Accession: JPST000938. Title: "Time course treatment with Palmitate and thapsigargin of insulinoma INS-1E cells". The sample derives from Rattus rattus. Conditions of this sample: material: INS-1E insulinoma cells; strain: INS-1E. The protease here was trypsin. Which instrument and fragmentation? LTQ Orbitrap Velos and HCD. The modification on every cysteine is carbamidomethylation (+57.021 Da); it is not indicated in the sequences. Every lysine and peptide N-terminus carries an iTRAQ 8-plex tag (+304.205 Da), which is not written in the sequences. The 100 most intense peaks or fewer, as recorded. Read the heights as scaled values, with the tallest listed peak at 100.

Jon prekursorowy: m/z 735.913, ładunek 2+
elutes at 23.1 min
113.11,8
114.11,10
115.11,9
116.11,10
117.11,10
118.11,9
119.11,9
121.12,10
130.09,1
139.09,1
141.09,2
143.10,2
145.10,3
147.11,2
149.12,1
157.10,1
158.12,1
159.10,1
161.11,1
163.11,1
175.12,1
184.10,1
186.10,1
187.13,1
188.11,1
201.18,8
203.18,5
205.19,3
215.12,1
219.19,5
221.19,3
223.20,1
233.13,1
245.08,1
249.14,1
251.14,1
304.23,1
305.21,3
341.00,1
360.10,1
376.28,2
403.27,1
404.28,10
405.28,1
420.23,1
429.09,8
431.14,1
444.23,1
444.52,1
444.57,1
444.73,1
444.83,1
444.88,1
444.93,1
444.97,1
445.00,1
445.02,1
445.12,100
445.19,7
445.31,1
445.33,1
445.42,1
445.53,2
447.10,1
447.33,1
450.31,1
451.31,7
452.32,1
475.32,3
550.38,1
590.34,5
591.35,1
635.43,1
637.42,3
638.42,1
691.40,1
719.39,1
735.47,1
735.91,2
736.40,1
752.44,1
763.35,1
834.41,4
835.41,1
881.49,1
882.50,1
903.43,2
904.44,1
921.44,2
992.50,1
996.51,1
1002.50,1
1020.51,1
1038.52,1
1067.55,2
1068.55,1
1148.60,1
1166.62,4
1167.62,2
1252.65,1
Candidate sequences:
1. VADEDSVK - 0.99
Formula: C49[13C]14H107N15[15N]2O22
Calculated monoisotopic mass: 1469.8187 Da
Protein: Terminal nucleotidyltransferase 4B (Tent4b, A0ABK0LJG4)
Position in protein: 284-291
Observed mass: 1469.811 Da
Order taken from the database: none
Assigned peaks: {"451.31": "y1", "550.38": "y2", "637.42": "y3", "752.44": "y4", "881.49": "y5", "996.51": "y6", "1067.55": "y7", "404.28": "b1", "475.32": "b2", "590.34": "b3", "719.39": "b4", "834.41": "b5", "921.44": "b6", "1020.51": "b7", "903.43": "b6-H2O", "1002.50": "b7-H2O", "376.28": "a1", "447.33": "a2", "691.40": "a4", "992.50": "a7", "735.91": "parent++", "360.10": "DED internal", "431.14": "ADED internal", "305.21": "whole tag", "113.11": "reporter", "114.11": "reporter", "115.11": "reporter", "116.11": "reporter", "117.11": "reporter", "118.11": "reporter", "119.11": "reporter", "121.12": "reporter", "405.28": "b1 13C", "452.32": "y1 13C", "591.35": "b3 13C", "638.42": "y3 13C", "736.40": "parent++ 13C", "835.41": "b5 13C", "882.50": "y5 13C", "904.44": "b6-H2O 13C", "1068.55": "y7 13C"}